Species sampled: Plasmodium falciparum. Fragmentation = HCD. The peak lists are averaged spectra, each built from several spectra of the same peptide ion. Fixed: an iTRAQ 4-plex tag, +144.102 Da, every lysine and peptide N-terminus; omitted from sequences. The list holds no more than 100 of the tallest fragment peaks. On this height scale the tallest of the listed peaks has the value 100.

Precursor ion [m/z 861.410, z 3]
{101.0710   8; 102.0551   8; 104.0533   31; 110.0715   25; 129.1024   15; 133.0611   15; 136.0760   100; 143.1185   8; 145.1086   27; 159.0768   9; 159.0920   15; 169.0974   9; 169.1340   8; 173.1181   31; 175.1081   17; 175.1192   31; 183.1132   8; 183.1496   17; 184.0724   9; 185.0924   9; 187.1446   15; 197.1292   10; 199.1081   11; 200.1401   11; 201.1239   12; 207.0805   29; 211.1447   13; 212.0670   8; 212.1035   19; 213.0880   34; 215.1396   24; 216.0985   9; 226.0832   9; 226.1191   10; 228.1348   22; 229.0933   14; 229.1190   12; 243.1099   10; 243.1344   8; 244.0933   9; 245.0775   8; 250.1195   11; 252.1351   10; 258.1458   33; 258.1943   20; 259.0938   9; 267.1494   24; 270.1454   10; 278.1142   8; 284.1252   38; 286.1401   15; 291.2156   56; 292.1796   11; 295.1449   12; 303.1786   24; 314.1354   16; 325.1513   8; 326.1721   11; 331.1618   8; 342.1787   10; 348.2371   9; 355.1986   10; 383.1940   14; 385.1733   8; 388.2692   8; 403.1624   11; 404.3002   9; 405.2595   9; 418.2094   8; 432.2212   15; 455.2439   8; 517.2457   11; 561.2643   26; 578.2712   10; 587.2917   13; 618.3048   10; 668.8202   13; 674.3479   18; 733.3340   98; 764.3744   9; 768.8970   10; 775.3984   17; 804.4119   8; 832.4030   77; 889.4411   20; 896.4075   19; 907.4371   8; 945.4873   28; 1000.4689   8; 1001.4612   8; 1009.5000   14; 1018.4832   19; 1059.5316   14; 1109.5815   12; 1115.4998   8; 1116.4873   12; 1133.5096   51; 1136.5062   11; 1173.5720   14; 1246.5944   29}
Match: FYYDVLNNYIDENTIEEQR (firm)
Modifications: only the fixed ones
Bonds covered: 18 of 18
Explained peaks: 136.0760 immonium Y | 733.3340 b4 | 832.4030 b5 | 1133.5096 y9 | 175.1192 y1 | 1246.5944 y10 | 945.4873 b6 | 145.1086 tag ion | 561.2643 y4 | 303.1786 y2 | 889.4411 y7 | 1018.4832 y8 | 674.3479 y5 | 775.3984 y6 | 432.2212 y3 | 1173.5720 b8 | 1059.5316 b7 | 1116.4873 y9-NH3 | 292.1796 b1 | 618.3048 b3 | 342.1787 int. LNN | 455.2439 b2 | 101.0710 immonium Q | 102.0551 immonium E | 1001.4612 y8-NH3 | 1115.4998 y9-H2O | 804.4119 a5 | 1000.4689 y8-H2O